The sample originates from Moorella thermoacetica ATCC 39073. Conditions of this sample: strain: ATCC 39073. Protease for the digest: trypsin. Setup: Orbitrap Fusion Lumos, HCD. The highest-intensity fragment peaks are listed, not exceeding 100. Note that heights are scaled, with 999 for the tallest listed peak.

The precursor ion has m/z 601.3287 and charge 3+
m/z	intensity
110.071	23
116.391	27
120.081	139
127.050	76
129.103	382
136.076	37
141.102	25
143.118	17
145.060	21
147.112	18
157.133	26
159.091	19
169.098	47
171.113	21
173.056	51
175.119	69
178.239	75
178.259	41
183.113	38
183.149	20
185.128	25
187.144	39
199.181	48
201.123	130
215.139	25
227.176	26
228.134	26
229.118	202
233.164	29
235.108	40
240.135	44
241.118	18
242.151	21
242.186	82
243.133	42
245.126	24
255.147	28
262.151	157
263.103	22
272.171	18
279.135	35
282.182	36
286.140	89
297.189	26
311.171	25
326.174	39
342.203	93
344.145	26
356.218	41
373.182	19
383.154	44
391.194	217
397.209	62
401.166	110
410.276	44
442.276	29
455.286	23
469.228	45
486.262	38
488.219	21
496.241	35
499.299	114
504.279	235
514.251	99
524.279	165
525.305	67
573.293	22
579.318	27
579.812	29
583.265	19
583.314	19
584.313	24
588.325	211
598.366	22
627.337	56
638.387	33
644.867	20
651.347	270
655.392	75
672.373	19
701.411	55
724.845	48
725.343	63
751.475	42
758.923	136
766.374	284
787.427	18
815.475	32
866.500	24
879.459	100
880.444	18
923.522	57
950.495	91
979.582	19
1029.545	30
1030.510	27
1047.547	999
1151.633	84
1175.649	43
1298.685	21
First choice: GDLDLLKPALDFLESR [0.99]
Calculated mass: 1800.9622 Da; Mass error: +1.2 ppm; Matched intensity: 71%; Cleavages seen: 14 of 15; Order not shown by the fragments: G1-D2
Identified fragments:
ion	m/z
imm. F	120.081
internal PA-28	141.102
a2	145.060
internal AL-28	157.133
internal PA	169.098
b2	173.056
y1	175.119
internal AL	185.128
internal LL-28	199.181
internal DL-28	201.123
internal LE-28	215.139
internal LL	227.176
internal DL	229.118
internal DF-28	235.108
internal LK	242.186
internal LE	243.133
y2-17	245.126
y2	262.151
internal DF	263.103
internal PAL	282.182
b3	286.140
y5^2+	326.174
internal LDL	342.203
internal DLD	344.145
y3-18	373.182
b4-18	383.154
y3	391.194
internal PALD	397.209
b4	401.166
internal LKPA	410.276
internal LDLL	455.286
b5-18	496.241
y4	504.279
b5	514.251
y9^2+	524.279
y10-18^2+	579.318
y10-17^2+	579.812
y10^2+	588.325
b6	627.337
y11^2+	644.867
y5	651.347
y12^2+	701.411
y13^2+	758.923
y6	766.374
y7	879.459
b9	923.522
y8	950.495
y9-18	1029.545
y9	1047.547
b11	1151.633
y10	1175.649